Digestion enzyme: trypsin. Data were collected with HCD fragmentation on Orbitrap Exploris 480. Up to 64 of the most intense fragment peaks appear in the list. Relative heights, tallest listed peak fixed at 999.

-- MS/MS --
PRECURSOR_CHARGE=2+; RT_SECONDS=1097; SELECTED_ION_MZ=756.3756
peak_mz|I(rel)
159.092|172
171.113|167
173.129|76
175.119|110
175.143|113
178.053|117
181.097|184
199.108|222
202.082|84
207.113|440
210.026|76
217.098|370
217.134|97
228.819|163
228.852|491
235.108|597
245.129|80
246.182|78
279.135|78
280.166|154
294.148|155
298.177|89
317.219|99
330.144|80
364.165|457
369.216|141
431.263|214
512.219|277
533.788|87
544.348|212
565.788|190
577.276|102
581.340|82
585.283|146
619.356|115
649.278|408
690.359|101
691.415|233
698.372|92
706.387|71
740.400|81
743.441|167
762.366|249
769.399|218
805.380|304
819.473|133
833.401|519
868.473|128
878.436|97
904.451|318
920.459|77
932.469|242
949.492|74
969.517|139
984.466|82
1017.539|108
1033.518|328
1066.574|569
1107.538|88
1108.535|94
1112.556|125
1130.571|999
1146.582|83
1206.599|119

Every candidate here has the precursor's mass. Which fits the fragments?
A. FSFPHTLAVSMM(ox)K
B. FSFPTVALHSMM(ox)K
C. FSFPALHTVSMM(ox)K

B, that is, FSFPTVALHSMM(ox)K. How many b and y ions does each candidate match? 6 for A, 10 for B and 6 for C.

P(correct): 95%
Annotated peaks: 1130.571 is y10; 235.108 is b2; 1066.574 is y10-64; 833.401 is y7; 364.165 is b3-18; 207.113 is a2; 649.278 is y5; 217.098 is b2-18; 1033.518 is y9; 512.219 is y4; 762.366 is y6; 932.469 is y8; 199.108 is internal-PT; 769.399 is y7-64; 565.788 is y10(2+); 181.097 is internal-PT-18; 171.113 is internal-VA; 294.148 is y2; 280.166 is internal-PTV-18; 585.283 is y5-64; 369.216 is internal-PTVA; 969.517 is y9-64; 868.473 is y8-64; 1112.556 is y10-18; 619.356 is internal-PTVALH; 217.134 is internal-FP-28; 298.177 is internal-PTV; 533.788 is y10-64(2+); 245.129 is internal-FP